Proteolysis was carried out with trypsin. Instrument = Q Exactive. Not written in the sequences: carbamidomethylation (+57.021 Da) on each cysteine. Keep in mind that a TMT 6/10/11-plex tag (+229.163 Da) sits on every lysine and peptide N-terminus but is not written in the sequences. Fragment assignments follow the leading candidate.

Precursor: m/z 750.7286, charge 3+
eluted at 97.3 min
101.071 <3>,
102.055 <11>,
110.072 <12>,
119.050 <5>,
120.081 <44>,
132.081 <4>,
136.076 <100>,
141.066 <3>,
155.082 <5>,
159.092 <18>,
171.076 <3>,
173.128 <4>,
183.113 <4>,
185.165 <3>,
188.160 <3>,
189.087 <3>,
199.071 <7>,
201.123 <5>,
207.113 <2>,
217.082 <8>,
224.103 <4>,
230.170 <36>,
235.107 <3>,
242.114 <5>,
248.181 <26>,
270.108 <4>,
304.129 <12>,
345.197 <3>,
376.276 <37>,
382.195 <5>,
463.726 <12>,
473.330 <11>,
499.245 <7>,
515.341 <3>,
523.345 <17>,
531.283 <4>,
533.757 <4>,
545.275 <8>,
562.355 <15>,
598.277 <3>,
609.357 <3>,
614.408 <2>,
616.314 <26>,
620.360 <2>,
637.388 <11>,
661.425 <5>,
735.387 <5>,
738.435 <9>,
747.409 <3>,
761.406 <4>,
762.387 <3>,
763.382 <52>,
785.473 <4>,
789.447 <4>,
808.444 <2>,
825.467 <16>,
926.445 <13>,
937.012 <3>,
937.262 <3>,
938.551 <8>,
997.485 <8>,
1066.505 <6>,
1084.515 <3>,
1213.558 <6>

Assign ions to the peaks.
376.276 = y1 +K, 523.345 = y2 +F, 637.388 = y3 +N, 738.435 = y4 +T, 825.467 = y5 +S, 938.551 = y6 +L, 345.197 = b1 +D, 545.275 = b3 +AE, 616.314 = b4 +A, 763.382 = b5 +F, 926.445 = b6 +Y, 997.485 = b7 +A, 1084.515 = b8 +S, 1213.558 = b9 +E, 620.360 = y3-NH3, 808.444 = y5-NH3, 1066.505 = b8-H2O, 735.387 = a5, 171.076 = ST-H2O internal, 173.128 = LS-CO internal, 183.113 = LS-H2O internal, 189.087 = ST internal, 199.071 = SE-H2O internal, 201.123 = LS internal, 207.113 = YA-CO internal, 217.082 = SE internal, 235.107 = YA internal, 102.055 = immonium E, 120.081 = immonium F, 136.076 = immonium Y, 230.170 = cleaved tag

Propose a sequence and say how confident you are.
DAEAFYASEVLSTNFK, 99%

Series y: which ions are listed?
y1, y2, y3, y4, y5 and y6.

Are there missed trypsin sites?
Missed cleavages: none.

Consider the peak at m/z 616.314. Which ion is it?
m/z 616.314 = b4; the first 4 residues (DAEA), charge 1+.